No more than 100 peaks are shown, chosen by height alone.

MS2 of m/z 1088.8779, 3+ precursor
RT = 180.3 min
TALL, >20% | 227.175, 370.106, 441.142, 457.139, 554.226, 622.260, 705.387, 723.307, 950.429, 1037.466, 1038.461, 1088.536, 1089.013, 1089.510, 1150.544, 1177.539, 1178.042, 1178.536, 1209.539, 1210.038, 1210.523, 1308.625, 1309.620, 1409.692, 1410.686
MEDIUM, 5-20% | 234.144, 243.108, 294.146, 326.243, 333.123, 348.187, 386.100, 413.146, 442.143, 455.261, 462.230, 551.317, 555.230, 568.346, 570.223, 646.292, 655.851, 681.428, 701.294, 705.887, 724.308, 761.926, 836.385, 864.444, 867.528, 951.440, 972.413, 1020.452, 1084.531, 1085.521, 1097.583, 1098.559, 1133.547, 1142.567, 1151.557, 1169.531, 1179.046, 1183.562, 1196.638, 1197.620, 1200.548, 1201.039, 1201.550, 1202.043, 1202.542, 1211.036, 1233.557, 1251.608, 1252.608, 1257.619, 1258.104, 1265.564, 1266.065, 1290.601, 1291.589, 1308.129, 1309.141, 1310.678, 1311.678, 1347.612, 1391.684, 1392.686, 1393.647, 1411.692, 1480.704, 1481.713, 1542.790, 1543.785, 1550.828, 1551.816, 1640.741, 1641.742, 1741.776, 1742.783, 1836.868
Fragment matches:
mz,ion
234.14,y(2)
348.19,y(3)
462.23,y(4)
622.26,y(5)
723.31,y(6)
836.39,y(7)
950.43,y(8)
1037.47,y(9)
1150.54,y(10)
1251.61,y(11)
1308.63,y(12)
1480.70,y(14)
1640.74,y(15)
1741.78,y(16)
227.18,b(2)
326.24,b(3)
568.35,b(5)
681.43,b(6)
867.53,b(8)
1097.58,b(10)
1196.64,b(11)
1310.68,b(12)
1020.45,y(9)-NH3
1290.60,y(12)-H2O
1291.59,y(12)-NH3
646.29,y(12)-NH3^2
1836.87,y(17)-H2O
551.32,b(5)-NH3
243.11,int NQ
333.12,int TC(cam)A
455.26,int LVNQ
724.31,y(6) 13C
951.44,y(8) 13C
1038.46,y(9) 13C
1151.56,y(10) 13C
1252.61,y(11) 13C
1309.62,y(12) 13C
1311.68,b(12) 13C
1481.71,y(14) 13C
1641.74,y(15) 13C
1742.78,y(16) 13C
Best hit: ILVNQLSVDDVNVLTC(cam)ATGTLSNLTC(cam)NNSK picked at isotope +1, 90%
Matched intensity: 40% | Backbone bonds with an ion: 22 of 29 | Protein: Junction plakoglobin (JUP, P14923) | Species: Homo sapiens | Neutral mass: 3263.612 Da (M+1 peak) | Order not fixed by the main ion series: N4-Q5, S7-V8, V13-L14, A17-T18, S29-K30

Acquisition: The biological source of the sample is Homo sapiens. Experimental condition: material: colon mucosal biopsy (sigmoid colon); clinical group: healthy; treatment: snap frozen; time: 0 min before stabilization; method: label-free nanoLC-MS/MS, Q Exactive Plus, positive HCD. The peptides result from digestion with trypsin. The fragmentation method was HCD.